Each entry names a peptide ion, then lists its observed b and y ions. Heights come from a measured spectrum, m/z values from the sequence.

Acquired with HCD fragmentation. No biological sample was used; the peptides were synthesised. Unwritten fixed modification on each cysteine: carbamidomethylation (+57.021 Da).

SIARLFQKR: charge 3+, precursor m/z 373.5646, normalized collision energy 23
175.1190 2 y1
201.1234 4 b2
214.6344 1 b4^2
216.1399 1 y3^2
271.1765 1 b5^2
272.1605 1 b3
289.6741 1 y4^2
303.2139 1 y2
344.7107 1 b6^2
424.2667 2 y6^2
428.2616 1 b4
431.2725 2 y3
459.7852 100 y7^2
516.3273 8 y8^2
541.3456 1 b5
578.3409 1 y4
688.4141 1 b6
691.4250 1 y5
816.4727 1 b7

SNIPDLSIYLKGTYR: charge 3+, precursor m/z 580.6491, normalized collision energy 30
175.1190 1 y1
202.0822 81 b2
315.1663 6 b3
338.1823 1 y2
369.2189 1 y6^2
412.2191 1 b4
439.2299 1 y3
450.7505 1 y7^2
496.2514 11 y4
507.2926 2 y8^2
550.8086 5 y9^2
607.3506 14 y10^2
624.3464 9 y5
664.8641 11 y11^2
713.3904 100 y12^2
737.4304 7 y6
769.9325 6 y13^2
900.4938 19 y7
1013.5778 5 y8
1100.6099 7 y9
1213.6940 2 y10
1328.7208 1 y11

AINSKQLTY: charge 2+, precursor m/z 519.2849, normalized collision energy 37
182.0812 100 y1
185.1284 41 b2
283.1288 27 y2
299.1714 11 b3
386.2034 8 b4
514.2984 6 b5
642.3569 20 b6
652.3665 9 y5
739.3985 7 y6
755.4410 8 b7
853.4414 11 y7

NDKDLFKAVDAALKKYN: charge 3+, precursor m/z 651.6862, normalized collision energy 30
133.0608 55 y1
230.0771 45 b2
296.1241 54 y2
358.1721 21 b3
404.2398 56 y7^2
424.2191 55 y3
461.7533 14 y8^2
466.7455 53 b8^2
473.1991 30 b4
511.2875 32 y9^2
516.2797 46 b9^2
546.8060 43 y10^2
552.3140 44 y4
573.7931 46 b10^2
586.2831 37 b5
610.8535 29 y11^2
644.8303 14 b12^2
665.3981 47 y5
684.3877 26 y12^2
733.3515 46 b6
736.4352 35 y6
740.9297 52 y13^2
798.4432 100 y14^2
807.4723 55 y7
829.4672 38 b15^2
861.4465 26 b7
862.4907 69 y15^2
910.9989 15 b16^2
922.4993 83 y8
1021.5677 28 y9
1092.6047 17 y10

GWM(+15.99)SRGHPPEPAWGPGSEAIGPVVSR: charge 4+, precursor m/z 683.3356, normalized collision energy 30
175.1190 6 y1
244.1080 1 b2
262.1510 4 y2
279.1739 16 y5^2
307.6847 5 y6^2
317.6419 1 b5^2
361.2194 11 y3
364.2267 3 y7^2
460.2878 6 y4
557.3406 53 y5
572.9282 1 b16^3
576.2562 5 b10^2
584.8196 1 y12^2
601.9388 1 b17^3
614.3621 100 y6
634.2766 3 b5
660.3011 14 b12^2
727.4461 32 y7
753.3408 16 b13^2
781.8515 43 b14^2
790.4150 3 y16^2
798.4832 16 y8
828.3570 22 b7
858.8886 12 b16^2
902.4047 6 b17^2
927.5258 5 y9
966.9260 22 b18^2
1002.4445 29 b19^2
1087.4973 3 b21^2
1151.5051 4 b10

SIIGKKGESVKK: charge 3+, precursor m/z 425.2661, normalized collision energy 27
147.1128 8 y1
201.1234 14 b2
231.1577 1 y4^2
275.2078 2 y2
314.2130 2 b6^2
388.2372 1 y7^2
452.2847 3 y8^2
461.3082 2 y4
480.7955 28 y9^2
500.2953 1 b10^2
537.3375 100 y10^2
564.3428 2 b11^2
593.8795 2 y11^2
647.3723 6 y6
775.4672 5 y7
960.5837 1 y9
999.5833 1 b10

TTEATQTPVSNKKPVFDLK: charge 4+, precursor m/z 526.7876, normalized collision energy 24
147.1128 5 y1
203.1026 26 b2
260.1969 26 y2
332.1452 3 b3
359.7103 2 y6^2
403.1823 5 b4
423.7578 1 y7^2
457.9380 26 y12^3
491.6206 5 y13^3
504.2300 4 b5
522.2922 25 y4
534.3068 2 y14^3
567.9893 7 y15^3
588.3428 8 y10^2
591.6683 9 y16^3
632.2886 9 b6
634.6826 20 y17^3
668.3651 6 y18^3
686.4034 100 y12^2
718.4134 5 y6
733.3363 2 b7
736.9272 20 y13^2
800.9565 3 y14^2
851.4803 4 y15^2
886.9989 2 y16^2

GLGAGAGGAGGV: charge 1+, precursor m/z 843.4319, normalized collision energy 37
118.0863 39 y1
171.1128 43 b2
175.1077 48 y2
228.1343 100 b3
232.1292 89 y3
299.1714 21 b4
303.1663 34 y4
356.1928 31 b5
360.1878 18 y5
417.2092 33 y6
427.2299 11 b6
484.2514 7 b7
488.2463 9 y7
541.2729 8 b8
545.2678 10 y8
612.3100 4 b9
616.3049 3 y9
669.3315 1 b10
673.3264 3 y10
726.3529 2 b11

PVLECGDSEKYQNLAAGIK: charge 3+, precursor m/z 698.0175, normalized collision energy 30
147.1128 29 y1
197.1284 76 b2
310.2125 19 b3
317.2183 22 y3
388.2554 17 y4
439.2551 13 b4
459.2926 17 y5
553.3218 8 y10^2
572.3766 7 y6
686.4196 13 y7
747.3834 22 y14^2
827.3987 54 y15^2
891.9200 40 y16^2
948.4620 100 y17^2
977.5414 30 y9
997.9962 21 y18^2
1105.6365 9 y10

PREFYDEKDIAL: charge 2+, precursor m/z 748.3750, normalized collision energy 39
132.1019 8 y1
203.1390 11 y2
254.1611 20 b2
316.2231 1 y3
383.2037 9 b3
404.6848 8 b6^2
469.2061 2 b7^2
530.2722 13 b4
533.2536 4 b8^2
559.3450 1 y5
590.7671 57 b9^2
647.3091 4 b10^2
682.8277 1 b11^2
693.3355 15 b5
808.3624 100 b6
937.4050 38 b7
1065.5000 9 b8
1180.5270 18 b9